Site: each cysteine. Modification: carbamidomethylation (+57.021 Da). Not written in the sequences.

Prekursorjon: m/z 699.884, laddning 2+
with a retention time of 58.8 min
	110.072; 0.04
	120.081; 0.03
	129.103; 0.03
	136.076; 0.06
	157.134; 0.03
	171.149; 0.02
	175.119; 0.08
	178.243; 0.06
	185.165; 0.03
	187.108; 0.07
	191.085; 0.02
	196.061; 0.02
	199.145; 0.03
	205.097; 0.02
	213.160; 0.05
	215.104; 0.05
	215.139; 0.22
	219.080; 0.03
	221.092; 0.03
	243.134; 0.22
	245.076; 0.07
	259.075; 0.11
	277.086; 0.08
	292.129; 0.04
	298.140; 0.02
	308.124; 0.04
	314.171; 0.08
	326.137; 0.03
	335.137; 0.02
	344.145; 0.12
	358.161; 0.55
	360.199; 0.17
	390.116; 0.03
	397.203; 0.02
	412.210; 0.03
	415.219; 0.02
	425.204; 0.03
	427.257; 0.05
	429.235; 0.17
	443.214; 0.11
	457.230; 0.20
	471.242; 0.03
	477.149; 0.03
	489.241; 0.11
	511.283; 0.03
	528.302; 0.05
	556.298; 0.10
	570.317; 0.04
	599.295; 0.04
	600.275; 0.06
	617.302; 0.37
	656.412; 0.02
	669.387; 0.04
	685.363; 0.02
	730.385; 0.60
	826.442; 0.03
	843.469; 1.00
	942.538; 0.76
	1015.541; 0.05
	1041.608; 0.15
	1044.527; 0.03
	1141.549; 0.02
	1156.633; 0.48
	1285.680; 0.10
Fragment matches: 175.119 -> y1 | 360.199 -> y4 | 489.241 -> y5 | 617.302 -> y6 | 730.385 -> y7 | 843.469 -> y8 | 942.538 -> y9 | 1041.608 -> y10 | 1156.633 -> y11 | 1285.680 -> y12 | 243.134 -> b2 | 358.161 -> b3 | 457.230 -> b4 | 556.298 -> b5 | 669.387 -> b6 | 599.295 -> y6-H2O | 600.275 -> y6-NH3 | 826.442 -> y8-NH3 | 215.139 -> a2 | 429.235 -> a4 | 528.302 -> a5 | 171.149 -> VV-CO internal | 185.165 -> VL-CO internal | 187.108 -> DV-CO internal | 199.145 -> VV internal | 213.160 -> VL internal | 215.104 -> DV internal | 245.076 -> ED internal | 314.171 -> DVV internal | 326.137 -> EDV-H2O internal | 344.145 -> EDV internal | 427.257 -> DVVL internal | 443.214 -> EDVV internal
Top candidate: IEDVVLIQEGGAR - 99%
Monoisotopic mass: 1397.7514 Da
Intensity explained: 85%
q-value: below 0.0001
Precursor neutral mass: 1397.753 Da

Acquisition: Sample source (organism): Moorella thermoacetica ATCC 39073. Recorded for this sample: strain: ATCC 39073. Proteins were digested with trypsin. MS instrument: Orbitrap Fusion Lumos | fragmentation: HCD.